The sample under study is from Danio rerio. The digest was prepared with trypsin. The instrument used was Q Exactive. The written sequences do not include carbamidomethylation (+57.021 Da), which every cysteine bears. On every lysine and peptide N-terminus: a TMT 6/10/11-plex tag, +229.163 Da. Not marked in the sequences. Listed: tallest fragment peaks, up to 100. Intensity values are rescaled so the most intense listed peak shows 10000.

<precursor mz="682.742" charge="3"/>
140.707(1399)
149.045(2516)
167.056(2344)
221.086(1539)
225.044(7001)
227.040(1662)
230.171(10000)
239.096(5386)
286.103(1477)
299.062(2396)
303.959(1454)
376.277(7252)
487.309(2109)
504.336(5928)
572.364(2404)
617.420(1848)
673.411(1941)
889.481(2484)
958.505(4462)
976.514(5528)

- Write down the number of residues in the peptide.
  The peptide is 14 residues long.

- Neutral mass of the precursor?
  Subtract 1.00728 from the m/z and multiply the result by 3: 2045.204 Da.

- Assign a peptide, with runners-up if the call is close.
  1. TLQTTDSIVLQIQK | firm

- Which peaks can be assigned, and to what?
  230.171 → whole tag
376.277 → y1+
487.309 → y2-NH3+
504.336 → y2+
572.364 → b3+
617.420 → y3+
673.411 → b4+
889.481 → b6+
958.505 → b7-H2O+
976.514 → b7+

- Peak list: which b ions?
  b3, b4, b6 and b7.

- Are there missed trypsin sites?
  None.